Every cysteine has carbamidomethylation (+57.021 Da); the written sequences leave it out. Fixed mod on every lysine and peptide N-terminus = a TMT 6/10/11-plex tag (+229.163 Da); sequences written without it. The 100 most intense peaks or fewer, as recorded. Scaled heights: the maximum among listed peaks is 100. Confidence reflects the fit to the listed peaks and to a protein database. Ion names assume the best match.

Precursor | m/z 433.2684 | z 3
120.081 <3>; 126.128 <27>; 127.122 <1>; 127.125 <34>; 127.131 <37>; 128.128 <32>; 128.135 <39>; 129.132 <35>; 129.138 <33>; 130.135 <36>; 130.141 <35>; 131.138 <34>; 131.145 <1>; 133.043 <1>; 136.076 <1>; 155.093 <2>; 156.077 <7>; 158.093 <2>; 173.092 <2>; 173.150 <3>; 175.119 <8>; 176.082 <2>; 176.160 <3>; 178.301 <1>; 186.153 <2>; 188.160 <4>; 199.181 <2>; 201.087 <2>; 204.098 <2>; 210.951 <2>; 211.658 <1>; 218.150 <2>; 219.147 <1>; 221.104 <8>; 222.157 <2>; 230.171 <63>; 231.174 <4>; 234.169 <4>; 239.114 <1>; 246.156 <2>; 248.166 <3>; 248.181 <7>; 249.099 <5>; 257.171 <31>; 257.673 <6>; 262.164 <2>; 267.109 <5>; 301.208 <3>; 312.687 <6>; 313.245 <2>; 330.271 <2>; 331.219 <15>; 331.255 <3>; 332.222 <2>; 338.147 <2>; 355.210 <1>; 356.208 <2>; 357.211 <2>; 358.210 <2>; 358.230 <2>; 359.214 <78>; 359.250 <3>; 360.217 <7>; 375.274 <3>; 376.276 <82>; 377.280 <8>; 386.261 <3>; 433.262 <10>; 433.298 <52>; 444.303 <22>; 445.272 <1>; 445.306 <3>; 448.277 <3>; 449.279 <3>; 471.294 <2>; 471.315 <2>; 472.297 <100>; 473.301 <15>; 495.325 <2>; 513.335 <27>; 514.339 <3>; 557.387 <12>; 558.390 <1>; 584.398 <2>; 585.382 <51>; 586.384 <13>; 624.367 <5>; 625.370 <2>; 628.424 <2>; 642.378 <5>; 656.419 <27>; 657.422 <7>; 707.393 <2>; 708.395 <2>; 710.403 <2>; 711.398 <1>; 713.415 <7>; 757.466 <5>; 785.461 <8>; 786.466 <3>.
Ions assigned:
376.276 y1
513.335 y2
257.171 y2^2
642.378 y3
713.415 y4
357.211 y4^2
359.214 b1
472.297 b2
585.382 b3
656.419 b4
785.461 b5
359.250 y1-17
495.325 y2-18
624.367 y3-18
312.687 y3-18^2
331.219 a1
444.303 a2
557.387 a3
628.424 a4
757.466 a5
173.092 internal-AE-28
201.087 internal-AE
239.114 internal-EH-28
249.099 internal-EH-18
267.109 internal-EH
338.147 internal-AEH
230.171 whole tag
126.128 reporter ion
127.122 reporter ion
127.125 reporter ion
127.131 reporter ion
128.128 reporter ion
128.135 reporter ion
129.132 reporter ion
129.138 reporter ion
130.135 reporter ion
130.141 reporter ion
131.138 reporter ion
131.145 reporter ion
231.174 whole tag iso1
257.673 y2^2 iso1
332.222 a1 iso1
360.217 b1 iso1
377.280 y1 iso1
445.306 a2 iso1
473.301 b2 iso1
514.339 y2 iso1
558.390 a3 iso1
586.384 b3 iso1
625.370 y3-18 iso1
657.422 b4 iso1
786.466 b5 iso1
Proposed peptide: ELIAEHK (95%) or ELLAEHK (5%)
Leucine and isoleucine cannot be told apart here.
Modified residues: only the fixed ones
Molecular formula: C53[13C]8H102N12[15N]2O16
Theoretical neutral mass: 1296.7807 Da
Precursor mass error: +2.0 ppm

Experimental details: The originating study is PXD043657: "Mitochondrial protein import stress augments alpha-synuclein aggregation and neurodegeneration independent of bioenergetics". The sample was taken from Mus musculus. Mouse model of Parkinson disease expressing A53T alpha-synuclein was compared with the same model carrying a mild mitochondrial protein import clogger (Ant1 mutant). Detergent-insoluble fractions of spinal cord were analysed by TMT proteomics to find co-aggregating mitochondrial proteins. Experimental condition: material: spinal cord, Triton X-100 insoluble fraction; extract: 0.5% Triton X-100 insoluble fraction. Cleavage enzyme: trypsin. Measured on Orbitrap Fusion Lumos.